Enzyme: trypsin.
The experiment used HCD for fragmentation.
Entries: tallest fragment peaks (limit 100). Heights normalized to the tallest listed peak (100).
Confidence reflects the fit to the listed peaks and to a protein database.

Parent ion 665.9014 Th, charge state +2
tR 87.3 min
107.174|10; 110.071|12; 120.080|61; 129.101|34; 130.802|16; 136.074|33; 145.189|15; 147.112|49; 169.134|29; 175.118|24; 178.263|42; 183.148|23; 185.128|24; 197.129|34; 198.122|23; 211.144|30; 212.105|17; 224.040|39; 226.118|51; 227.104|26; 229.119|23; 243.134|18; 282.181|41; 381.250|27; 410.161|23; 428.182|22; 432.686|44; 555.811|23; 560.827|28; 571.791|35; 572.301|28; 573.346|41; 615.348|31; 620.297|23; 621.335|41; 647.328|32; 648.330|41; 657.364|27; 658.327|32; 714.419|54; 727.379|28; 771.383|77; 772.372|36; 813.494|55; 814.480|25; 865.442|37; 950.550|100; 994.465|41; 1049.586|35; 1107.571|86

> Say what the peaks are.
y1 +R 175.118 | y6 615.348 | y7 +V 714.419 | y8 +V 813.494 | y9 +H 950.550 | y11++ +AV 560.827 | b2 +PL 211.144 | b3 +A 282.181 | b4 +V 381.250 | a2 183.148 | H immonium 110.071

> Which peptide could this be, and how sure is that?
PLAVHVVNVLGGR - 0.99

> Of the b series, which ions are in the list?
b2, b3 and b4.

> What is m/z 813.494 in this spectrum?
What appears at m/z 813.494 is y8, namely the last 8 residues (VVNVLGGR), charge 1+.

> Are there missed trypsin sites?
None.